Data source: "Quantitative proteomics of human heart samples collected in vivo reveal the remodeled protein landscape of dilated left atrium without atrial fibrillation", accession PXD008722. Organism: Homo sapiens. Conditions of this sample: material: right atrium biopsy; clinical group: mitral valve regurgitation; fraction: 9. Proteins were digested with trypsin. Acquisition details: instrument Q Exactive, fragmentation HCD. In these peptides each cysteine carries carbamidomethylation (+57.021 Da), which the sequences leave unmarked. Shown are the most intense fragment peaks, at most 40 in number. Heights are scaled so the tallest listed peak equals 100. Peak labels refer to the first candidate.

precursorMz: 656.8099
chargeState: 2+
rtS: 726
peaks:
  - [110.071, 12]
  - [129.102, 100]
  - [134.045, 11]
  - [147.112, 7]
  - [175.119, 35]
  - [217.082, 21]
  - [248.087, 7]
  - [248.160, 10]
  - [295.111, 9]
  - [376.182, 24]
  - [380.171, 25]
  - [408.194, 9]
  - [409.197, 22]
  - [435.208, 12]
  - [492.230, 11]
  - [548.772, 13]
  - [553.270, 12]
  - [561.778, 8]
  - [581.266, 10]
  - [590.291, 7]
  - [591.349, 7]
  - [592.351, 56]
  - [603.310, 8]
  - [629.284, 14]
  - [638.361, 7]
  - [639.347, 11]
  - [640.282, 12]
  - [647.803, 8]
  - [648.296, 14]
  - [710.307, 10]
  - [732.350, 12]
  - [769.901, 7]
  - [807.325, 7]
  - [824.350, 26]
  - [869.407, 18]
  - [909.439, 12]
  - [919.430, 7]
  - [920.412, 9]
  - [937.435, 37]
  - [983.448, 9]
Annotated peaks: 134.05 [y_1] | 248.09 [y_3] | 376.18 [y_4] | 603.31 [y_6] | 732.35 [y_7] | 869.41 [y_8] | 435.21 [y_8^2] | 983.45 [y_9] | 492.23 [y_9^2] | 548.77 [y_10^2] | 217.08 [b_2] | 581.27 [b_5] | 710.31 [b_6] | 824.35 [b_7] | 937.44 [b_8] | 561.78 [b_10^2] | 590.29 [b_11^2] | 807.33 [b_7-17] | 919.43 [b_8-18] | 920.41 [b_8-17] | 553.27 [b_10-17^2] | 909.44 [a_8] | 647.80 [prec-18^2] | 648.30 [prec-17^2] | 110.07 [imm(H)]
Proposed sequence: TDLNHENLKGGD [99%]
Molecular formula: C53H85N17O22
Calculated mass: 1311.6055 Da
Share of listed intensity explained: 50%
Protein match: Creatine kinase M-type (CKM, P06732)
Protein positions: 108-119
Species: Homo sapiens
Observed mass: 1311.605 Da
Peptide ends: one end was not made by the enzyme